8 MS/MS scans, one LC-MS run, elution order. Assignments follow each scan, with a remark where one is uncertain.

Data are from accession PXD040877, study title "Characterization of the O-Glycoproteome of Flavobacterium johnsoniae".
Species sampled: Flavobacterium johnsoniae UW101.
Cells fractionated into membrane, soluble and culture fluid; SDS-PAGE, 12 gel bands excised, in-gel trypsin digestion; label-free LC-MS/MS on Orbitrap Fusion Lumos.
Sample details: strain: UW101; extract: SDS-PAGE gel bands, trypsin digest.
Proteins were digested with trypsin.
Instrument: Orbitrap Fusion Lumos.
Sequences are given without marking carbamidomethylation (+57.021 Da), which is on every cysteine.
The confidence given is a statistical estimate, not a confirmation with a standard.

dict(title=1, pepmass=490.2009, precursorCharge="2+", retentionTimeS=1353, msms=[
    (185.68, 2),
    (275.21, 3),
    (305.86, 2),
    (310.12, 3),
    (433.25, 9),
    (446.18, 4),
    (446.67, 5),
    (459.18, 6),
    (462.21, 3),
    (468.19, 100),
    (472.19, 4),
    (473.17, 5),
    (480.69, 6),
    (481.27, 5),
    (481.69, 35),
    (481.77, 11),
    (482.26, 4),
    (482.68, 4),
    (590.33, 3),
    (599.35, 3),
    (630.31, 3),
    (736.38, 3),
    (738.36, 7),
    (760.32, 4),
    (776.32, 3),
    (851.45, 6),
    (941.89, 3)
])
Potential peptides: unassigned

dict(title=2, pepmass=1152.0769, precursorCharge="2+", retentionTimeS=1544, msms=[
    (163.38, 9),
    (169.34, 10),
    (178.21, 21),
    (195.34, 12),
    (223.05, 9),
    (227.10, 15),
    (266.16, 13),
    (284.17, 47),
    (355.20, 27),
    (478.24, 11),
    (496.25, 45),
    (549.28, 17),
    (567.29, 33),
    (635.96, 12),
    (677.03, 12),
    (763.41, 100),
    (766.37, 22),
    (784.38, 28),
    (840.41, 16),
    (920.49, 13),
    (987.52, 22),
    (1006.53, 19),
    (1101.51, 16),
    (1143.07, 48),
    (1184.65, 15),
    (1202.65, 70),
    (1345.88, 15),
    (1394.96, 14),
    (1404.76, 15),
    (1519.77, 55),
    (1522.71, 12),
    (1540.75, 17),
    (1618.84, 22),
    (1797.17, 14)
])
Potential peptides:
1. ENSPEKVDTTPVSGVPVAPDHK: high
Peak annotations: 227.10 -> int. PE; 266.16 -> y2-H2O; 284.17 -> y2; 355.20 -> int. PEK; 478.24 -> y4-H2O; 496.25 -> y4; 549.28 -> y5-H2O; 567.29 -> y5; 763.41 -> y7; 766.37 -> b7-H2O; 784.38 -> b7; 1006.53 -> y10; 1101.51 -> b10; 1143.07 -> precursor-H2O²⁺; 1184.65 -> y12-H2O; 1202.65 -> y12; 1404.76 -> y14; 1519.77 -> y15; 1540.75 -> b15; 1618.84 -> y16

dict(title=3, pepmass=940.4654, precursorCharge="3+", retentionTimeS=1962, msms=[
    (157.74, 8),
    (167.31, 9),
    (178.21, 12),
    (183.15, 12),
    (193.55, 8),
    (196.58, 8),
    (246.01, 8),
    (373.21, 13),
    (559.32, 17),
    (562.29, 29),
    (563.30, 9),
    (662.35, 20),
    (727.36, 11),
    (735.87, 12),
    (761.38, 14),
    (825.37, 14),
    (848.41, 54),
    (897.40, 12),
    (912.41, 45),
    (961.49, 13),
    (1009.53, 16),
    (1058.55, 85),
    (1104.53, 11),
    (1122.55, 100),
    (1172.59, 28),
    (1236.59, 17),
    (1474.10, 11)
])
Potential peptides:
1. LSTALKEEHNVTM[+15.9949]LNPLSSDLSTM[+15.9949]R: high
Peak annotations: 373.21 -> b4; 559.32 -> y5-CH4SO; 562.29 -> b10²⁺; 662.35 -> b12²⁺; 727.36 -> b13-NH3²⁺; 735.87 -> b13²⁺; 761.38 -> y7-CH4SO; 825.37 -> y7; 848.41 -> y8-CH4SO; 912.41 -> y8; 961.49 -> y9-CH4SO; 1009.53 -> b9; 1058.55 -> y10-CH4SO; 1104.53 -> y10-H2O; 1122.55 -> y10; 1172.59 -> y11-CH4SO; 1236.59 -> y11

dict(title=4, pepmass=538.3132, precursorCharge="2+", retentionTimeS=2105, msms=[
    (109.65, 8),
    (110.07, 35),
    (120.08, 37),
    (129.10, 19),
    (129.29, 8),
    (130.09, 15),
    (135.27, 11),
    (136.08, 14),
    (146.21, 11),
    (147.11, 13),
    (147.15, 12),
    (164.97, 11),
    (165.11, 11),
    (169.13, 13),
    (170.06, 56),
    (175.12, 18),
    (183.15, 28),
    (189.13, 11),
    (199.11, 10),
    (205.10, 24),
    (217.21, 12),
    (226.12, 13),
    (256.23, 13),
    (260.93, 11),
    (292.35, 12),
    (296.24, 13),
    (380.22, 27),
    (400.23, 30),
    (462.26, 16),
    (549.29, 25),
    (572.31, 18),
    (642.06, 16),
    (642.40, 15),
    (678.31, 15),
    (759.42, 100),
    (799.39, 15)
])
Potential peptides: no confident match

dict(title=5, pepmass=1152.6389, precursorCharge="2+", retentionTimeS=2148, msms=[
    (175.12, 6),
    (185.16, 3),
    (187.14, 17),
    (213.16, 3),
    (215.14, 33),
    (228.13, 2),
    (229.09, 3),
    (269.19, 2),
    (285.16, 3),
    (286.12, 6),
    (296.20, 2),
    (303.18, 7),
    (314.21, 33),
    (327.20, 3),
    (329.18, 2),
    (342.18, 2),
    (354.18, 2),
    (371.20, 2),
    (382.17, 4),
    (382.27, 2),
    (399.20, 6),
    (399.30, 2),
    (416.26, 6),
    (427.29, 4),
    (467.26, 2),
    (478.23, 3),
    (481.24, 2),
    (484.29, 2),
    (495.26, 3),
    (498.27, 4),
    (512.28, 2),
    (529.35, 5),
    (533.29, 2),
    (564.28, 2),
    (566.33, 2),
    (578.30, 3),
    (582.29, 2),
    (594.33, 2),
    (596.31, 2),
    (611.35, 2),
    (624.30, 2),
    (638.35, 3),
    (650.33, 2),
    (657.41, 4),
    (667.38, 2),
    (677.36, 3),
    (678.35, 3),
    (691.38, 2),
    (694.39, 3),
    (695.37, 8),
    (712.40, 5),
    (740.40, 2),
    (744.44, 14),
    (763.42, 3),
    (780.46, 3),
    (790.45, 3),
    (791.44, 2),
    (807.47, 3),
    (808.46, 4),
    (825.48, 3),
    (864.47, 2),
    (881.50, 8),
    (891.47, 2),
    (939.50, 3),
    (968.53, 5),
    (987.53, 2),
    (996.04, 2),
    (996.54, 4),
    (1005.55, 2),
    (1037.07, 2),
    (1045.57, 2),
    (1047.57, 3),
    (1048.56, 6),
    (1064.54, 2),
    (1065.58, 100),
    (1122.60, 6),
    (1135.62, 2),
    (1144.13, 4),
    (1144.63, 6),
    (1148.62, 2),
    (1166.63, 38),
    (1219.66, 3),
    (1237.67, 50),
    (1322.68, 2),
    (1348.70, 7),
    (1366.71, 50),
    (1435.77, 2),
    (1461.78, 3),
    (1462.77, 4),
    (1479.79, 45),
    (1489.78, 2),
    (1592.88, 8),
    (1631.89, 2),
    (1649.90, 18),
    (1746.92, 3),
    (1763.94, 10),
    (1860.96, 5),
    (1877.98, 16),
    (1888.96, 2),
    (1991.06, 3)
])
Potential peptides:
1. TIVINNGLLEATPSHSQLIQR: very high
Peak annotations: 175.12 -> y1; 185.16 -> int. IV-CO; 187.14 -> a2; 213.16 -> int. IV; 215.14 -> b2; 228.13 -> int. IN; 229.09 -> int. NN; 285.16 -> int. NGL; 286.12 -> int. NNG; 296.20 -> b3-H2O; 303.18 -> y2; 314.21 -> b3; 327.20 -> int. VIN; 329.18 -> int. SQL; 342.18 -> int. INN; 399.20 -> int. INNG; 399.30 -> a4; 416.26 -> y3; 427.29 -> b4; 529.35 -> y4; 638.35 -> b6-NH3; 650.33 -> int. PSHSQL; 657.41 -> y5; 694.39 -> b7-H2O; 695.37 -> b7-NH3; 712.40 -> b7; 740.40 -> y13²⁺; 744.44 -> y6; 807.47 -> b8-H2O; 808.46 -> b8-NH3; 825.48 -> b8; 864.47 -> y7-NH3; 881.50 -> y7; 939.50 -> y17²⁺; 968.53 -> y8; 987.53 -> y18-NH3²⁺; 996.04 -> y18²⁺; 996.54 -> y18²⁺ 13C; 1037.07 -> y19-NH3²⁺; 1045.57 -> y19²⁺; 1047.57 -> y9-H2O; 1048.56 -> y9-NH3; 1065.58 -> y9; 1144.13 -> precursor-NH3²⁺; 1144.63 -> precursor-NH3²⁺ 13C; 1148.62 -> y10-H2O; 1166.63 -> y10; 1219.66 -> y11-H2O; 1237.67 -> y11; 1348.70 -> y12-H2O; 1366.71 -> y12; 1461.78 -> y13-H2O; 1462.77 -> y13-NH3; 1479.79 -> y13; 1592.88 -> y14; 1631.89 -> y15-H2O; 1649.90 -> y15; 1746.92 -> y16-NH3; 1763.94 -> y16; 1860.96 -> y17-NH3; 1877.98 -> y17; 1991.06 -> y18

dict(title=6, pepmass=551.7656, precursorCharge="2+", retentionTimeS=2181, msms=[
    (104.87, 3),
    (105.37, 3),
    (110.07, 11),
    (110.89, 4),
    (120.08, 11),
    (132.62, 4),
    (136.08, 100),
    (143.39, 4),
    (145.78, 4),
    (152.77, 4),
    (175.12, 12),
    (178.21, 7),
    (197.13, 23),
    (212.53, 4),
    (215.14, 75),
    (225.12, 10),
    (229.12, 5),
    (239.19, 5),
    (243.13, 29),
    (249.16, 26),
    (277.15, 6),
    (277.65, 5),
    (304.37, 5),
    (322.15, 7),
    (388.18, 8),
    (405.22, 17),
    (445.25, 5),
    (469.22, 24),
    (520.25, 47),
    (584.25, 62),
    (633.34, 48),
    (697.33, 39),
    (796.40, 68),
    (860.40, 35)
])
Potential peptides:
1. ELYLDFM[+15.9949]R: very high
Peak annotations: 120.08 -> immonium F; 136.08 -> immonium Y; 175.12 -> y1; 215.14 -> a2; 225.12 -> b2-H2O; 229.12 -> int. LD; 243.13 -> b2; 249.16 -> int. LY-CO; 277.15 -> int. LY; 322.15 -> y2; 388.18 -> b3-H2O; 405.22 -> y3-CH4SO; 469.22 -> y3; 520.25 -> y4-CH4SO; 584.25 -> y4; 633.34 -> y5-CH4SO; 697.33 -> y5; 796.40 -> y6-CH4SO; 860.40 -> y6

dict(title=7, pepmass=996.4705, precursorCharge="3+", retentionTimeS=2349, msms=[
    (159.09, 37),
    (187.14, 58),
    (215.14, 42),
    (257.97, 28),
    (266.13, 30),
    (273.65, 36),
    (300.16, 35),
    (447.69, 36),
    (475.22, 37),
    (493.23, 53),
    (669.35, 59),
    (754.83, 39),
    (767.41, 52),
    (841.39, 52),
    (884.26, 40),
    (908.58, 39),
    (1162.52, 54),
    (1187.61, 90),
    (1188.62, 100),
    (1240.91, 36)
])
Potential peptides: no reliable match

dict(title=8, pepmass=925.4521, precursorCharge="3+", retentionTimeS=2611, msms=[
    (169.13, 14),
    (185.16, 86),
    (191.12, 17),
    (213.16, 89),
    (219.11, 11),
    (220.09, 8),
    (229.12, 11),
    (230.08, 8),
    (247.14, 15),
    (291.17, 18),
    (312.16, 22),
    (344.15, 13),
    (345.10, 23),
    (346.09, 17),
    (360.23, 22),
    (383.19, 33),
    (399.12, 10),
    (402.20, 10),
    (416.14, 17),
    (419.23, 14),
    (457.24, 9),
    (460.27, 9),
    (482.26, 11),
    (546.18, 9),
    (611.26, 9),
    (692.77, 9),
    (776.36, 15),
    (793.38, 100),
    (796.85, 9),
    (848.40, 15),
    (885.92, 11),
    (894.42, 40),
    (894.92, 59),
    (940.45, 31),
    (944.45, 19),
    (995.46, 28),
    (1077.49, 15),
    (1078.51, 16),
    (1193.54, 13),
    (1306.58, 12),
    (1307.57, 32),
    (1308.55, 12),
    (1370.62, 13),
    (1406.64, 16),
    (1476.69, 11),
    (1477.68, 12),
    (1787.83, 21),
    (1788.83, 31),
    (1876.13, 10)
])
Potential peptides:
1. LVFANDDLVPVDAVNDHFPYNQGSK: high
Peak annotations: 185.16 -> a2; 191.12 -> int. FA-CO; 213.16 -> b2; 219.11 -> int. FA; 229.12 -> int. DL; 230.08 -> int. ND; 247.14 -> int. VF; 291.17 -> y3; 312.16 -> int. PVD; 344.15 -> int. DDL; 345.10 -> int. NDD; 360.23 -> b3; 383.19 -> int. PVDA; 402.20 -> y4-NH3; 416.14 -> int. ANDD; 419.23 -> y4; 482.26 -> int. PVDAV; 776.36 -> y7-NH3; 793.38 -> y7; 894.42 -> y16²⁺; 894.92 -> y16²⁺ 13C; 940.45 -> y8; 1306.58 -> y11; 1476.69 -> y13; 1477.68 -> y13 13C; 1787.83 -> y16; 1788.83 -> y16 13C